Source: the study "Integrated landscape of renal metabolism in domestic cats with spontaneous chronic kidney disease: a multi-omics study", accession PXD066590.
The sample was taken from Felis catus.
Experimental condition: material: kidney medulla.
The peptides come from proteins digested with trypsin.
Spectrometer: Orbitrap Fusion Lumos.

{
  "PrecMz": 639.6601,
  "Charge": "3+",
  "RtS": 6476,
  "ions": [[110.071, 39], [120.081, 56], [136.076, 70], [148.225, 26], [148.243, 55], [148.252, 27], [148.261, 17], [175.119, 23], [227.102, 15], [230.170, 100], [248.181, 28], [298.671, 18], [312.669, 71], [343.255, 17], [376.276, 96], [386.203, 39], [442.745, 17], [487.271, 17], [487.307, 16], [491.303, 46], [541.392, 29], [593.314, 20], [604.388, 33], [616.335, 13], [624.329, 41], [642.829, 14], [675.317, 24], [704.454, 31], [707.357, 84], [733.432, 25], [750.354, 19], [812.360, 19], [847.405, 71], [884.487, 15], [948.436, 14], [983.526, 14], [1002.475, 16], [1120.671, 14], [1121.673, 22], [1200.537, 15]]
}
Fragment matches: 175.119 -> y1 | 750.354 -> y7 | 847.405 -> y8 | 487.271 -> b3 | 624.329 -> b4 | 312.669 -> b4++ | 386.203 -> b5++ | 884.487 -> b6 | 442.745 -> b6++ | 675.317 -> y6-H2O | 110.071 -> immonium H | 120.081 -> immonium F | 230.170 -> whole tag
Likeliest peptide: [TMT6plex]-EAGHFLWPGFGENAR - very high, 99%
Formula: C86[13C]4H126N23[15N]O23
Theoretical neutral mass: 1915.9532 Da
Share of listed intensity explained: 40%
Cleavages seen: 7 of 14
Protein match: phosphoenolpyruvate carboxykinase (GTP) (PCK2, A0ABI7ZXR9)
Organism: Felis catus
Termini: one end was not made by the enzyme